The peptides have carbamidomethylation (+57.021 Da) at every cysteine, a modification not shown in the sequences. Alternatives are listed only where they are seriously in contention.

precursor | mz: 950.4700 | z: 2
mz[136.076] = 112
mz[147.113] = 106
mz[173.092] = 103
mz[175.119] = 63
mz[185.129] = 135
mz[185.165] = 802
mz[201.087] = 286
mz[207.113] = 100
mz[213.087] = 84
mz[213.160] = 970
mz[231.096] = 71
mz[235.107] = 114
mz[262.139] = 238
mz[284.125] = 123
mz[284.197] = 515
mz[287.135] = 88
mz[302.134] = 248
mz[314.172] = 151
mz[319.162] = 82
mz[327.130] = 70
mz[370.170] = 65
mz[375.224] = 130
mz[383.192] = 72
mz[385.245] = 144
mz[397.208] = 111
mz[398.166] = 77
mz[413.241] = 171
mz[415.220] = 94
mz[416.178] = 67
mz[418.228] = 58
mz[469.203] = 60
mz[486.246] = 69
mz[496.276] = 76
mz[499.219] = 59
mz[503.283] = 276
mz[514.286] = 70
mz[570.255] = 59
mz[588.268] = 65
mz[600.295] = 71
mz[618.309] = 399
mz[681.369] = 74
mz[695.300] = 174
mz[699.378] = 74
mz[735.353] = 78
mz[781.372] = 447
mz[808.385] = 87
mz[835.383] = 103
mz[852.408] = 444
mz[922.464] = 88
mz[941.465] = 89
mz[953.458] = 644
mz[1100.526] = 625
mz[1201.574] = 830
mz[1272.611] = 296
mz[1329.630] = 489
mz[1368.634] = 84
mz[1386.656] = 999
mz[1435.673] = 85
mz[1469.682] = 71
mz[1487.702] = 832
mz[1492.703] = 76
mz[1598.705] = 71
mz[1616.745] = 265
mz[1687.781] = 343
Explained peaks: 1386.656 y13 | 213.160 b2 | 1487.702 y14 | 1201.574 y10 | 185.165 a2 | 953.458 y8 | 1100.526 y9 | 284.197 b3 | 1329.630 y12 | 781.372 y6 | 852.408 y7 | 618.309 y5 | 1687.781 y16 | 1272.611 y11 | 201.087 int. AE | 503.283 y4 | 1616.745 y15 | 302.134 int. AET | 262.139 y2 | 413.241 b4 | 314.172 int. LAE | 385.245 a4 | 185.129 int. LA | 375.224 y3 | 284.125 int. AET-H2O | 235.107 int. AY | 136.076 imm. Y | 147.113 y1 | 835.383 y7-NH3 | 173.092 int. AT | 207.113 int. AY-CO | 415.220 int. LAET | 941.465 precursor-H2O++ | 287.135 int. TGGA | 213.087 int. ET-H2O | 1368.634 y13-H2O | 735.353 y14-H2O++ | 496.276 b5-H2O | 1469.682 y14-H2O | 600.295 y5-H2O | 231.096 int. ET | 514.286 b5
Best hit: VLAETGGATFTAYDQIDK, almost certain, 99%
Elemental formula: C84H130N20O30 | Calculated mass: 1898.9262 Da | Error: -0.4 ppm | Matched intensity: 88% | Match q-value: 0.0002

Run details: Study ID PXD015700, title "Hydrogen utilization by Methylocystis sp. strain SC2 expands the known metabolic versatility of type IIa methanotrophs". The material is from Methylocystis hydrogenophila. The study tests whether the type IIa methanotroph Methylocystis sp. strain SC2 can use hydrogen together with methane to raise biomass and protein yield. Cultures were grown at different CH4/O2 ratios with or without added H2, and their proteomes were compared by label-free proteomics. The sample: strain: SC2; material: cells. Proteolytic enzyme: trypsin. Acquired on Q Exactive.